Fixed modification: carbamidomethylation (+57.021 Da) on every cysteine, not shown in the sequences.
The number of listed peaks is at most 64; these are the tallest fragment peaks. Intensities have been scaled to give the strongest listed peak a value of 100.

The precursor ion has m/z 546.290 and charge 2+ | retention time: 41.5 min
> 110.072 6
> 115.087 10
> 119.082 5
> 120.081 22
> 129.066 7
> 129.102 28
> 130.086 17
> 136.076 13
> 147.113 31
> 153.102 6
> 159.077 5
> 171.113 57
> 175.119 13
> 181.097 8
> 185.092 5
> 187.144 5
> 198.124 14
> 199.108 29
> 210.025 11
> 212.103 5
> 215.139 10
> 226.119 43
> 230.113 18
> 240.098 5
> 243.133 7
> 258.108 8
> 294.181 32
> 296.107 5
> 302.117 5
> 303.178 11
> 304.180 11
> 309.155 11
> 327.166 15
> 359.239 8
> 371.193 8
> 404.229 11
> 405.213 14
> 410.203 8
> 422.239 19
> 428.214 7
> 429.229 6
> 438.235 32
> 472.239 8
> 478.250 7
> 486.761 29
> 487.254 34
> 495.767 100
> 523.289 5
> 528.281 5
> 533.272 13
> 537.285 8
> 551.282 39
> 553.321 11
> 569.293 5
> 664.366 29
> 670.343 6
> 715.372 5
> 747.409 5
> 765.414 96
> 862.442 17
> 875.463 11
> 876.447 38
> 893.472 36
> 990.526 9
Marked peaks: 120.081 immonium F, 129.102 y1-H2O, 130.086 y1-NH3, 147.113 y1, 171.113 a2, 181.097 b2-H2O, 187.144 int. TI-CO, 198.124 int. PQ-CO, 199.108 b2, 212.103 int. QT-H2O, 215.139 int. TI, 226.119 int. PQ, 230.113 int. QT, 240.098 int. EQ-H2O, 243.133 int. IE, 258.108 int. EQ, 294.181 y2, 309.155 b3-H2O, 327.166 b3, 371.193 int. IEQ, 404.229 y3-H2O, 405.213 y3-NH3, 410.203 b4-H2O, 422.239 y3, 428.214 b4, 438.235 y7-H2O^2+, 472.239 int. QTIE, 486.761 y8-H2O^2+, 487.254 y8-NH3^2+, 495.767 y8^2+, 523.289 b5-H2O, 533.272 y4-H2O, 537.285 prec-H2O^2+, 551.282 y4, 569.293 int. PQTIE, 664.366 y5, 670.343 b6, 747.409 y6-H2O, 765.414 y6, 875.463 y7-H2O, 876.447 y7-NH3, 893.472 y7, 990.526 y8
Likeliest peptide: TPQTIEQFK (firm)
PTMs: none
Monoisotopic mass: 1090.5659 Da
Explained intensity: 84%
Bond coverage: 8 of 8
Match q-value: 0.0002
Protein: Clathrin heavy chain (A0A0F7SQW9)
Residues: 393-401
Taxon: Phaffia rhodozyma

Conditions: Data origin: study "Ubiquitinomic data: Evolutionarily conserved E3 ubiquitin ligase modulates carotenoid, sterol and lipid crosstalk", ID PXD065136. This one is from Phaffia rhodozyma. Sample conditions: strain: CBS 6938; genotype: wild type; material: cells; time: 12 h culture; extract: K-ε-GG ubiquitin remnant peptide enrichment. Peptides were produced with trypsin as the protease. The instrument was Q Exactive HF-X, and the fragmentation method was HCD.